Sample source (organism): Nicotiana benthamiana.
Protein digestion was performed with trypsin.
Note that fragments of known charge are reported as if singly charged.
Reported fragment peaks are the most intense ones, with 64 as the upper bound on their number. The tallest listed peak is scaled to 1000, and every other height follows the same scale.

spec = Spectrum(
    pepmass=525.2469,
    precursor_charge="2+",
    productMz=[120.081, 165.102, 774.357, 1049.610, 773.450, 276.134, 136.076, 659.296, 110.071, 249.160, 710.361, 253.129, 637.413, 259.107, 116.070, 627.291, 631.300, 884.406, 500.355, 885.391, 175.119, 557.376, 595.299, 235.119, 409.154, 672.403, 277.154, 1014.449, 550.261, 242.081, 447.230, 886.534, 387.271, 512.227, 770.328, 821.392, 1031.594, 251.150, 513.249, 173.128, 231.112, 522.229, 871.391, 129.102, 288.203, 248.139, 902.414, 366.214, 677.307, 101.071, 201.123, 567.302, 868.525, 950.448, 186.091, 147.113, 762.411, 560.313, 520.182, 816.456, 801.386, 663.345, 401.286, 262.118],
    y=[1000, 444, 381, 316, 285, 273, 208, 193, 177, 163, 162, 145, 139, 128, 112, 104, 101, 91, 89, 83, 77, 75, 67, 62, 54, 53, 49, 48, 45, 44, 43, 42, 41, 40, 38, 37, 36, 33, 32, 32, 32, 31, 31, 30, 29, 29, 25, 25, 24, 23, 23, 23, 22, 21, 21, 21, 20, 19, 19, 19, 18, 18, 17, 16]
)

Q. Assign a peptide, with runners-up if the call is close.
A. FQFNM[+15.9949]IHP
How sure: almost certain

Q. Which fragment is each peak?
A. {"imm(Q)": 101.071, "imm(H)": 110.071, "y1+": 116.070, "imm(F)": 120.081, "y2-H2O+": 235.119, "a2+": 248.139, "internal IH": 251.150, "y2+": 253.129, "b2-NH3+": 259.107, "internal FN": 262.118, "b2+": 276.134, "y3+": 366.214, "internal FNM[+15.9949]": 409.154, "internal NM[+15.9949]IH": 512.227, "y4+": 513.249, "y5+": 627.291, "y6-CH4SO+": 710.361, "y6+": 774.357, "y7-NH3+": 885.391, "y7+": 902.414}

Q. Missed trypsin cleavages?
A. None.